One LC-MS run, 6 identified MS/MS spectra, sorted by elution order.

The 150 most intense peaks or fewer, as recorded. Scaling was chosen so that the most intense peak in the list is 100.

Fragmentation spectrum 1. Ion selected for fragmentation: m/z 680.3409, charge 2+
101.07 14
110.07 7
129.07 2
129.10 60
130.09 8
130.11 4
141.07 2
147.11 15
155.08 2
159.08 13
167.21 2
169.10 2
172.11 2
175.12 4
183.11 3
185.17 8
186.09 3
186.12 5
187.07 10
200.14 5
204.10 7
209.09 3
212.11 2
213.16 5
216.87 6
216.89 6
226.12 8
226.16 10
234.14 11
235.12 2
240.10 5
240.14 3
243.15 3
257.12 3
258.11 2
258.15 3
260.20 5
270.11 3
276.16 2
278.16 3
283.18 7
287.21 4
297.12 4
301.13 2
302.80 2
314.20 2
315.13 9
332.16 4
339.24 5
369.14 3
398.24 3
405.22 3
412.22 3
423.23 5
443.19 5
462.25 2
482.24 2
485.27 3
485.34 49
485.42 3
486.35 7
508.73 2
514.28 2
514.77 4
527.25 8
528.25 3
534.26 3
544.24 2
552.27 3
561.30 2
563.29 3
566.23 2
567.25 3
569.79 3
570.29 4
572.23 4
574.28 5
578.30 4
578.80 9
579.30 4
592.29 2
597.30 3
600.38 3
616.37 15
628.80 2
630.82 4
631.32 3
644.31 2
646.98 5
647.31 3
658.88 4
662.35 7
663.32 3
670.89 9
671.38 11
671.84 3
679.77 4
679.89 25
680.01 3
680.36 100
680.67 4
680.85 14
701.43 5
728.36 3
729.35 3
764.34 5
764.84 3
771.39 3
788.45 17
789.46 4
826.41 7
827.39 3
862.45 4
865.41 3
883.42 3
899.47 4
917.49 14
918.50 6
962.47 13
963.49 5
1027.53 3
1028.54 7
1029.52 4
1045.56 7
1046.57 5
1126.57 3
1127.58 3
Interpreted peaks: {"147.11": "y(1)+", "260.20": "y(2)+", "485.34": "y(4)+", "600.38": "y(5)+", "701.43": "y(6)+", "788.45": "y(7)+", "917.49": "y(8)+", "1045.56": "y(9)+", "187.07": "b(2)+", "315.13": "b(3)+", "443.19": "b(4)+", "572.23": "b(5)+", "129.10": "y(1)-H2O+", "130.09": "y(1)-NH3+", "1028.54": "y(9)-NH3+", "514.28": "y(9)-H2O++", "514.77": "y(9)-NH3++", "578.30": "y(10)-H2O++", "578.80": "y(10)-NH3++", "297.12": "b(3)-H2O+", "159.08": "a(2)+", "544.24": "a(5)+", "671.84": "precursor-NH3++", "339.24": "internal-PKI", "101.07": "imm(Q)", "130.11": "y(1)-H2O+ isotope", "486.35": "y(4)+ isotope", "579.30": "y(10)-NH3++ isotope", "789.46": "y(7)+ isotope", "918.50": "y(8)+ isotope"}
Assignment: DAQQESTDPKIK [0.99]
Modifications: none
Formula: C56H94N16O23
Residues whose order the peaks leave open: D1-A2, P9-K10
Apparently also in the isolation window: VLGQPHHELDSK, charge 2, m/z 680.36; its peaks: b(2)+ 213.16, y(2)+ 234.14, b(4)+ 398.24, y(6)+ 728.36, y(8)+ 962.47, b(10)+ 1126.57

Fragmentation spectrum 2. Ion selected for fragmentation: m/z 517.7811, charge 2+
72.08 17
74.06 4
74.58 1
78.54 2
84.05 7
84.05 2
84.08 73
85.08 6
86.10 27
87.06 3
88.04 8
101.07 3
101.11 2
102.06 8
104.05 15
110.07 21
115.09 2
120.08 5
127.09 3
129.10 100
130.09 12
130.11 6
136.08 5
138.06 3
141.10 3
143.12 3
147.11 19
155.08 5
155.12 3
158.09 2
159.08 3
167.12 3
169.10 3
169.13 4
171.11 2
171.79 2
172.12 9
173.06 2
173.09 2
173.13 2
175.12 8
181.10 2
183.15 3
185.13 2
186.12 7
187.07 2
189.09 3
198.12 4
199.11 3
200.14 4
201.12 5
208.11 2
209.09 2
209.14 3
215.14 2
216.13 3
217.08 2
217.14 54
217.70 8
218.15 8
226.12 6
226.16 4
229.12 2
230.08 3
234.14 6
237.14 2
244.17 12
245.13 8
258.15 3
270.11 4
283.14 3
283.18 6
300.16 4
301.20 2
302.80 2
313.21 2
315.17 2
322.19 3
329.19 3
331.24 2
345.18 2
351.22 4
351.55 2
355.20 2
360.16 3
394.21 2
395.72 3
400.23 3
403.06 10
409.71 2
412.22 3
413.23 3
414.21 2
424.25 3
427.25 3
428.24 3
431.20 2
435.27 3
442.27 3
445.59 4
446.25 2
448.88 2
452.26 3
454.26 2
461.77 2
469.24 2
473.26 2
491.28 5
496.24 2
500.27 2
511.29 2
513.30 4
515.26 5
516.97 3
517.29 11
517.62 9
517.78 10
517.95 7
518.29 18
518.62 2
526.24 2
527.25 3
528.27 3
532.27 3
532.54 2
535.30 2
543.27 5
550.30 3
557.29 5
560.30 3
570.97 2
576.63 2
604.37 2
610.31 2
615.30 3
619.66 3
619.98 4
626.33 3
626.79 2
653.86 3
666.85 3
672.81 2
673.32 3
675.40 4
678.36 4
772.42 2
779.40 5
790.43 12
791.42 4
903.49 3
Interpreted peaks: {"147.11": "y(1)+", "234.14": "y(2)+", "491.28": "y(4)+", "604.37": "y(5)+", "675.40": "y(6)+", "790.43": "y(7)+", "395.72": "y(7)++", "452.26": "y(8)++", "245.13": "b(2)+", "360.16": "b(3)+", "431.20": "b(4)+", "129.10": "y(1)-H2O+", "130.09": "y(1)-NH3+", "216.13": "y(2)-H2O+", "345.18": "y(3)-H2O+", "473.26": "y(4)-H2O+", "237.14": "y(4)-H2O++", "772.42": "y(7)-H2O+", "217.14": "a(2)+", "517.78": "precursor++", "300.16": "internal-IDA", "442.27": "internal-AIKE", "84.05": "imm(E-H2O)", "84.08": "imm(K-NH3)", "86.10": "imm(L/I)", "88.04": "imm(D)", "101.11": "imm(K)", "102.06": "imm(E)", "104.05": "imm(M)", "85.08": "imm(K-NH3) isotope", "130.11": "y(1)-H2O+ isotope"}
Assignment: MIDAIKESK [0.99]
Modifications: none
Formula: C44H79N11O15S
Residues whose order the peaks leave open: K6-E7

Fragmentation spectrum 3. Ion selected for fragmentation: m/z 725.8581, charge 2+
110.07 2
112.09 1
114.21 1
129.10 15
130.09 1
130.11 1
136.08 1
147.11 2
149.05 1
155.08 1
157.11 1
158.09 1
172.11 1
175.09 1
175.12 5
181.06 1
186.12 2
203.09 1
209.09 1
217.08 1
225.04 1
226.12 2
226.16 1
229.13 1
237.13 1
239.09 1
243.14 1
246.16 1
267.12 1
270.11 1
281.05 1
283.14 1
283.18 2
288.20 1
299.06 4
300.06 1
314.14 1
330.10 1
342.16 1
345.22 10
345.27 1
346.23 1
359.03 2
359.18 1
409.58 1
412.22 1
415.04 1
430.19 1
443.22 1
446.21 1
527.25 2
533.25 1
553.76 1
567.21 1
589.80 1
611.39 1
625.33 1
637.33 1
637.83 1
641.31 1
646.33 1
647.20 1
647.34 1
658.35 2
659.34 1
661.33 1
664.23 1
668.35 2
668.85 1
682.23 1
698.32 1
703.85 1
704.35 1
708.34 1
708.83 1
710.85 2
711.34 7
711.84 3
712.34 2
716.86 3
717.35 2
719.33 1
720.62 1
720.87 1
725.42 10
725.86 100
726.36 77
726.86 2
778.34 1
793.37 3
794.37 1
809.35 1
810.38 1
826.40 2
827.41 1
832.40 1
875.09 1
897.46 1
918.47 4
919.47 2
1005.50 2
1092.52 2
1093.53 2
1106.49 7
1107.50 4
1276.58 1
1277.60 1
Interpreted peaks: {"175.12": "y(1)+", "246.16": "y(2)+", "345.22": "y(3)+", "658.35": "y(6)+", "918.47": "y(8)+", "1005.50": "y(9)+", "1092.52": "y(10)+", "203.09": "b(2)+", "359.18": "b(3)+", "446.21": "b(4)+", "533.25": "b(5)+", "793.37": "b(7)+", "1106.49": "b(10)+", "553.76": "b(10)++", "1276.58": "b(12)+", "157.11": "y(1)-H2O+", "158.09": "y(1)-NH3+", "229.13": "y(2)-NH3+", "443.22": "y(4)-NH3+", "342.16": "b(3)-NH3+", "175.09": "a(2)+", "716.86": "precursor-H2O++", "725.86": "precursor++", "314.14": "internal-PTD", "112.09": "imm(R-NH3)", "136.08": "imm(Y)", "346.23": "y(3)+ isotope", "726.36": "precursor++ isotope", "726.86": "precursor++ 2nd isotope", "794.37": "b(7)+ isotope", "919.47": "y(8)+ isotope", "1093.53": "y(10)+ isotope", "1107.50": "b(10)+ isotope"}
Assignment: MARSSPYPTDVAR [0.99]
Modifications: none
Formula: C61H99N19O20S
Residues whose order the peaks leave open: M1-A2, P6-Y7, P8-D10

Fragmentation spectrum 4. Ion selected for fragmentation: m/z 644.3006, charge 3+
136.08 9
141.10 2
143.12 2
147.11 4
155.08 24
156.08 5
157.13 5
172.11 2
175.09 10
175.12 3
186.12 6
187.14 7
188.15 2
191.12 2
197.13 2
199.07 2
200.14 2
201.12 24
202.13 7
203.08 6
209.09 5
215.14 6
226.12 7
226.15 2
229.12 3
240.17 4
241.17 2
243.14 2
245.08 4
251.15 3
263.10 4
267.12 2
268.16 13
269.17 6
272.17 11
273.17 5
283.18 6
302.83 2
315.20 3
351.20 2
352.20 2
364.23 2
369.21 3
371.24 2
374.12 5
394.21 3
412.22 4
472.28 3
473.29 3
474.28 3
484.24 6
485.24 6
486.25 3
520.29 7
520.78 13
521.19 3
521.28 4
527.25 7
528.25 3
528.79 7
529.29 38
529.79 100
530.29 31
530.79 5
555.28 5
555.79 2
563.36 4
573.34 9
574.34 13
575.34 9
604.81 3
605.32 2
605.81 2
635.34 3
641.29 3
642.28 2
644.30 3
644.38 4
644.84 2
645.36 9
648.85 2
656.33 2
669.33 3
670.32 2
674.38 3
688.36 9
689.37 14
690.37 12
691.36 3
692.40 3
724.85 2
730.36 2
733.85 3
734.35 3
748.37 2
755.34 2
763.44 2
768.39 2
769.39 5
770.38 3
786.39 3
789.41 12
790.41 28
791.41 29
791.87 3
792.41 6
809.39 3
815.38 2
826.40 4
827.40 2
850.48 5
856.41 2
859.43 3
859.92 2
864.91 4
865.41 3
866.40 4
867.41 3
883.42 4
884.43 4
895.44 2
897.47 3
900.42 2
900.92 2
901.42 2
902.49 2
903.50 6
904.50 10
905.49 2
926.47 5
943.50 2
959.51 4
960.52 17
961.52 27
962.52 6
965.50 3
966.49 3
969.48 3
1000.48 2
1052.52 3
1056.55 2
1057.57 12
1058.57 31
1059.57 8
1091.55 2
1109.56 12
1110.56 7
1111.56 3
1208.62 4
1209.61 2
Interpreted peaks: {"147.11": "y(1)+", "563.36": "y(4)+", "692.40": "y(5)+", "763.44": "y(6)+", "850.48": "y(7)+", "965.50": "y(8)+", "1052.52": "y(9)+", "1109.56": "y(10)+", "555.28": "y(10)++", "1208.62": "y(11)+", "604.81": "y(11)++", "669.33": "y(12)++", "733.85": "y(13)++", "864.91": "y(15)++", "900.42": "y(16)++", "203.08": "b(2)+", "1091.55": "y(10)-H2O+", "724.85": "y(13)-H2O++", "175.09": "a(2)+", "555.79": "y(10)++ isotope", "605.32": "y(11)++ isotope", "605.81": "y(11)++ 2nd isotope", "734.35": "y(13)++ isotope", "865.41": "y(15)++ isotope", "900.92": "y(16)++ isotope", "901.42": "y(16)++ 2nd isotope"}
Assignment: MAFDEEVGSDSAELFRK [0.90]
Modifications: none
Formula: C83H127N21O30S
Residues whose order the peaks leave open: F3-D4, L14-R16
Apparently also in the isolation window: DIPGLTDTTVPR, charge 2, m/z 642.85; its peaks: y(1)+ 175.12, b(2)+ 229.12, y(2)+ 272.17, y(3)+ 371.24, y(4)+ 472.28, y(5)+ 573.34, y(6)+ 688.36, y(7)+ 789.41, y(8)+ 902.49, y(9)+ 959.51, b(11)+ 1110.56

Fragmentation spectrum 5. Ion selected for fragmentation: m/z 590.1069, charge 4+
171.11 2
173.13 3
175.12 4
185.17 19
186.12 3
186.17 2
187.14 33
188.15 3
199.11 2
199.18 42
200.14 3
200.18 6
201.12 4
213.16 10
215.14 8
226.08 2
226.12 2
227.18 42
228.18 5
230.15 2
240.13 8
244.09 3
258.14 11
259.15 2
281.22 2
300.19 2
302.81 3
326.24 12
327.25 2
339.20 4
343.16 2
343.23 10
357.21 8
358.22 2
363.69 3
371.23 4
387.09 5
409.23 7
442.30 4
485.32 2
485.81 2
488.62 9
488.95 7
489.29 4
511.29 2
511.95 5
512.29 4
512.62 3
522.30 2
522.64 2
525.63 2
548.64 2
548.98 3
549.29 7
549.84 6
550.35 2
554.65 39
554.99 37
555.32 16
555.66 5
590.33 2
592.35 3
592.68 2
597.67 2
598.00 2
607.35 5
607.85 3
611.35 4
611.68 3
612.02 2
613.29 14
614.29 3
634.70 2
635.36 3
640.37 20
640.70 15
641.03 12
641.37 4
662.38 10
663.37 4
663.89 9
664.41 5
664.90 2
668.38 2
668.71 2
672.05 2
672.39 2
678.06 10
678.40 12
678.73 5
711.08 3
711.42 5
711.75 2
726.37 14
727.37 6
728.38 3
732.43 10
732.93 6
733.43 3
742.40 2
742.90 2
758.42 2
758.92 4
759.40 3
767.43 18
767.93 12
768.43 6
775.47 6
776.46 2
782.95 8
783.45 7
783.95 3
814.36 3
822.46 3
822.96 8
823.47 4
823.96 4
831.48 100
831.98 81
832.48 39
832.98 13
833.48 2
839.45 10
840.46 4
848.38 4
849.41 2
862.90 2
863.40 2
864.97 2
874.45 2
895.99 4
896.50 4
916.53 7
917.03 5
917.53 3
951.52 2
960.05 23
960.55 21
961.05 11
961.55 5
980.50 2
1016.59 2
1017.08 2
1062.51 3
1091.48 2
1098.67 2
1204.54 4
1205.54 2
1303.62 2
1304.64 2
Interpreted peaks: {"485.32": "y(9)++", "1098.67": "y(10)+", "549.84": "y(10)++", "607.35": "y(11)++", "663.89": "y(12)++", "732.43": "y(13)++", "488.62": "y(13)+++", "782.95": "y(14)++", "522.30": "y(14)+++", "831.48": "y(15)++", "554.65": "y(15)+++", "592.35": "y(16)+++", "916.53": "y(17)++", "611.35": "y(17)+++", "960.05": "y(18)++", "640.37": "y(18)+++", "1016.59": "y(19)++", "678.06": "y(19)+++", "711.08": "y(20)+++", "227.18": "b(2)+", "326.24": "b(3)+", "200.14": "y(3)-NH3++", "822.96": "y(15)-NH3++", "951.52": "y(18)-NH3++", "199.18": "a(2)+", "171.11": "internal-GI", "173.13": "internal-IS-CO", "185.17": "internal-LV-CO", "199.11": "internal-PT", "201.12": "internal-IS", "213.16": "internal-LV", "240.13": "internal-ISG-H2O", "258.14": "internal-ISG", "300.19": "internal-VIS", "357.21": "internal-VISG", "371.23": "internal-ISGI", "186.17": "internal-LV-CO isotope", "200.18": "a(2)+ isotope", "228.18": "b(2)+ isotope", "259.15": "internal-ISG isotope", "327.25": "b(3)+ isotope", "358.22": "internal-VISG isotope", "488.95": "y(13)+++ isotope", "489.29": "y(13)+++ 2nd isotope", "522.64": "y(14)+++ isotope", "550.35": "y(10)++ isotope", "554.99": "y(15)+++ isotope", "555.32": "y(15)+++ 2nd isotope", "555.66": "y(15)+++ 3rd isotope", "607.85": "y(11)++ isotope", "611.68": "y(17)+++ isotope", "640.70": "y(18)+++ isotope", "641.03": "y(18)+++ 2nd isotope", "641.37": "y(18)+++ 3rd isotope", "678.40": "y(19)+++ isotope", "678.73": "y(19)+++ 2nd isotope", "732.93": "y(13)++ isotope", "733.43": "y(13)++ 2nd isotope", "783.45": "y(14)++ isotope", "783.95": "y(14)++ 2nd isotope", "823.47": "y(15)-NH3++ isotope", "823.96": "y(15)-NH3++ 2nd isotope", "831.98": "y(15)++ isotope", "832.48": "y(15)++ 2nd isotope", "832.98": "y(15)++ 3rd isotope", "917.03": "y(17)++ isotope", "917.53": "y(17)++ 2nd isotope", "960.55": "y(18)++ isotope", "961.05": "y(18)++ 2nd isotope", "961.55": "y(18)++ 3rd isotope", "1017.08": "y(19)++ isotope"}
Assignment: LLVISGIPTHLDEAVVRGAIRK [0.99]
Modifications: none
Formula: C106H185N31O29
Residues whose order the peaks leave open: A14-K22
Apparently also in the isolation window: TIIDKSSEMGIENVILGM(+15.99)PHR, charge 4, m/z 589.81; its peaks: y(1)+ 175.12, b(2)+ 215.14, y(3)+ 409.23, y(5)+ 613.29, y(6)+ 726.37, y(7)+ 839.45, b(12)+ 1304.64

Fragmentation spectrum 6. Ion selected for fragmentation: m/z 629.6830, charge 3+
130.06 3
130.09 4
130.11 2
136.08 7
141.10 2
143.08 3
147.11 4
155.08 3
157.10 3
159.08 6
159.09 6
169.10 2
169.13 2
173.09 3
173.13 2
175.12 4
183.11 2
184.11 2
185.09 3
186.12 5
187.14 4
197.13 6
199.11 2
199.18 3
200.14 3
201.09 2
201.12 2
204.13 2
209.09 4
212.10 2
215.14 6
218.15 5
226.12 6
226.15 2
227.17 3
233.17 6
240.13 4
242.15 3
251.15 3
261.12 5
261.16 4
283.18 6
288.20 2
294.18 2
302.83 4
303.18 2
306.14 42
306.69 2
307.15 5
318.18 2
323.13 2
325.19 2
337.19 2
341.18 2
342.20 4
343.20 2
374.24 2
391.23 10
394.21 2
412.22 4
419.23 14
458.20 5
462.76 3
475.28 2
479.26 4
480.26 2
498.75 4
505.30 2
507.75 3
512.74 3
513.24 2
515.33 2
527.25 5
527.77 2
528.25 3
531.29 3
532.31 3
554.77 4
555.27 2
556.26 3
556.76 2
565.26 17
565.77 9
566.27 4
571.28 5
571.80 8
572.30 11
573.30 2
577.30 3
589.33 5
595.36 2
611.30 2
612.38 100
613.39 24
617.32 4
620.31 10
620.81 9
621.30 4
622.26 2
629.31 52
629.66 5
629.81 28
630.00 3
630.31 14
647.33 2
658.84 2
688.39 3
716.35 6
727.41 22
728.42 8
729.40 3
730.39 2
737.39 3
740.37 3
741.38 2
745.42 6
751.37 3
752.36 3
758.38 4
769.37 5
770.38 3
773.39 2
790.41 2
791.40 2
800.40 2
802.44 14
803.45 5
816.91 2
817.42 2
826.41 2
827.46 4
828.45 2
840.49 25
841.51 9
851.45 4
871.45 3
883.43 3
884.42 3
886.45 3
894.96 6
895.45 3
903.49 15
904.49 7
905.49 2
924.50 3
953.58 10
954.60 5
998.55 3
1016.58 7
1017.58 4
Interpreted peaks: {"147.11": "y(1)+", "218.15": "y(2)+", "374.24": "y(4)+", "589.33": "y(6)+", "688.39": "y(7)+", "745.42": "y(8)+", "802.44": "y(9)+", "903.49": "y(10)+", "1016.58": "y(11)+", "143.08": "b(2)+", "242.15": "b(3)+", "343.20": "b(4)+", "572.30": "b(7)+", "758.38": "b(8)+", "871.45": "b(9)+", "130.09": "y(1)-NH3+", "200.14": "y(2)-H2O+", "201.12": "y(2)-NH3+", "727.41": "y(8)-H2O+", "886.45": "y(10)-NH3+", "998.55": "y(11)-H2O+", "325.19": "b(4)-H2O+", "740.37": "b(8)-H2O+", "159.09": "imm(W)", "573.30": "b(7)+ isotope", "728.42": "y(8)-H2O+ isotope", "803.45": "y(9)+ isotope", "904.49": "y(10)+ isotope", "1017.58": "y(11)+ isotope"}
Assignment: AAVTTGAWILTGGVNTGVAK [0.99]
Modifications: none
Formula: C84H139N23O26
Residues whose order the peaks leave open: T5-A7, N15-T16, G17-V18

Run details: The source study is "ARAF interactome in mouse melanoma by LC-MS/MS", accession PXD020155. Material from Mus musculus was analysed. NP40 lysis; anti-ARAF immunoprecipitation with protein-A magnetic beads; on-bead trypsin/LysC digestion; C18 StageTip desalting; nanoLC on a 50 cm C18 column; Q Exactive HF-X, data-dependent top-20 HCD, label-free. Experimental condition: strain: NRAS-mutated mouse melanoma cells; material: cultured melanoma cells; medium: HAM F-12 with 10% fetal bovine serum; extract: anti-ARAF immunoprecipitation, on-bead tryptic digest. Protease for the digest: trypsin. Fragmentation was carried out by HCD, with Q Exactive HF-X as the instrument.